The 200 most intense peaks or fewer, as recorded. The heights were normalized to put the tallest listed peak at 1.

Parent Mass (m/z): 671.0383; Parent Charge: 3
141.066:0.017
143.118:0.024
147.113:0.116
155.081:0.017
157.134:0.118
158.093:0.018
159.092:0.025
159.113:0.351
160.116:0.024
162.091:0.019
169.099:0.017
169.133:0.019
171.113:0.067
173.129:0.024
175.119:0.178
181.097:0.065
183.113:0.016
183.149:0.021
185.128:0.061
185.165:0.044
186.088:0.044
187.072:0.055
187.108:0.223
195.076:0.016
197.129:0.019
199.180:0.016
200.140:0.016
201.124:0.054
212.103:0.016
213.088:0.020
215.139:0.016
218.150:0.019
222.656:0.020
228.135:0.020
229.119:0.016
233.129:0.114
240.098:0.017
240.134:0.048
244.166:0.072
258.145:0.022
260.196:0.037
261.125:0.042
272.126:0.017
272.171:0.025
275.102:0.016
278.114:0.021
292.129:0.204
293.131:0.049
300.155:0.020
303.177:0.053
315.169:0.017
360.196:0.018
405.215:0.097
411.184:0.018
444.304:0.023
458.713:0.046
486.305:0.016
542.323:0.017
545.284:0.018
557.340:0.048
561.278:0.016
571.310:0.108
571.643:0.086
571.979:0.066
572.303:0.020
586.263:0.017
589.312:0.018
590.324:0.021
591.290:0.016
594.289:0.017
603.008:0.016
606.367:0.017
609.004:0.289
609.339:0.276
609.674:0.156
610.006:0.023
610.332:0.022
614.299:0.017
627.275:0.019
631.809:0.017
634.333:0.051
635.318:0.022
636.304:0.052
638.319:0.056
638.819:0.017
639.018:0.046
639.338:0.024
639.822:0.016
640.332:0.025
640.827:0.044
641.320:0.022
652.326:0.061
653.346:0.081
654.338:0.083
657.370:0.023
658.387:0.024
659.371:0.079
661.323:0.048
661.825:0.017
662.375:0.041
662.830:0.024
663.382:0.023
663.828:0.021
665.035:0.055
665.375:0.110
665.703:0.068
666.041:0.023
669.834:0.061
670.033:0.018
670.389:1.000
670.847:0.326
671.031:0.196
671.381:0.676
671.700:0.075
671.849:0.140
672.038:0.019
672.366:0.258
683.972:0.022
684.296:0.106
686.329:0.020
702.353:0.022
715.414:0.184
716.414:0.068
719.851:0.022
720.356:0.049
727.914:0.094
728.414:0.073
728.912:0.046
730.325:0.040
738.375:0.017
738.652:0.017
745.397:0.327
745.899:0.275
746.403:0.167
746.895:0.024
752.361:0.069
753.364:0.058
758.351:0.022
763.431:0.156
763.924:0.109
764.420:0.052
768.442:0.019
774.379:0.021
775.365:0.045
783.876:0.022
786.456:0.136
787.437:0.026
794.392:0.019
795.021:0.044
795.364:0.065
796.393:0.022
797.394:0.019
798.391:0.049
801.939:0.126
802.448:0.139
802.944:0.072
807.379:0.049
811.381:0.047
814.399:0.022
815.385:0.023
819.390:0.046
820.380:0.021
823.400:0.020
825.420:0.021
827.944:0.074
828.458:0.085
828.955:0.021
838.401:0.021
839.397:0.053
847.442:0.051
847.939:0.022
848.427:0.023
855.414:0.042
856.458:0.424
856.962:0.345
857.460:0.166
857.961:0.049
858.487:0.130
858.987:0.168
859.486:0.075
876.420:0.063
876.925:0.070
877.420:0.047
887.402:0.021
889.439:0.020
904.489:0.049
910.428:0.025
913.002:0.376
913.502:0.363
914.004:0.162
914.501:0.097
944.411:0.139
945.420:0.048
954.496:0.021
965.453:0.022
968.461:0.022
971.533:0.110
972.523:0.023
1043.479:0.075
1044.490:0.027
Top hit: SVLGEADQKGSLVAPDRLR (90%)
Calculated monoisotopic mass: 2010.0858 Da | Precursor mass error: +3.6 ppm | Intensity explained: 33% | Backbone bonds with an ion: 9 of 18 | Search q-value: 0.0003 | Measured neutral mass: 2010.093 Da
Peak labels: [(158.093, "y1-NH3"), (159.113, "a2"), (160.116, "a2 iso1"), (169.099, "b2-H2O"), (175.119, "y1"), (187.108, "b2"), (222.656, "y3²⁺"), (240.134, "internal GSL-H2O"), (258.145, "internal GSL"), (300.155, "internal LGE"), (444.304, "y3"), (542.323, "y10²⁺"), (571.310, "y16³⁺"), (571.643, "y16³⁺ iso1"), (571.979, "y16³⁺ iso2"), (606.367, "y11²⁺"), (609.004, "y17³⁺"), (609.339, "y17³⁺ iso1"), (609.674, "y17³⁺ iso2"), (610.006, "y17³⁺ iso3"), (634.333, "b13-NH3²⁺"), (665.035, "precursor-H2O³⁺"), (665.375, "precursor-H2O³⁺ iso1"), (665.703, "precursor-H2O³⁺ iso2"), (666.041, "precursor-H2O³⁺ iso3"), (727.914, "y13²⁺"), (728.414, "y13²⁺ iso1"), (728.912, "y13²⁺ iso2"), (763.431, "y14²⁺"), (827.944, "y15²⁺"), (856.458, "y16²⁺"), (856.962, "y16²⁺ iso1"), (857.460, "y16²⁺ iso2"), (857.961, "y16²⁺ iso3"), (904.489, "y17-NH3²⁺"), (913.002, "y17²⁺"), (913.502, "y17²⁺ iso1"), (914.004, "y17²⁺ iso2"), (914.501, "y17²⁺ iso3"), (968.461, "b10-NH3")]

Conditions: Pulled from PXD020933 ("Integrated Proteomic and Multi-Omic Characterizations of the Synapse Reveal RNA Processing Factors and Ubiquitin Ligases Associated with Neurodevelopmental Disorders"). Species listed for the study: Homo sapiens and Mus musculus. Recorded for this sample: strain: hiPSC-derived induced neurons; material: induced neurons; time: 3 weeks; extract: postsynaptic density fraction. Peptides were produced with trypsin as the protease. Acquired on Q Exactive with HCD.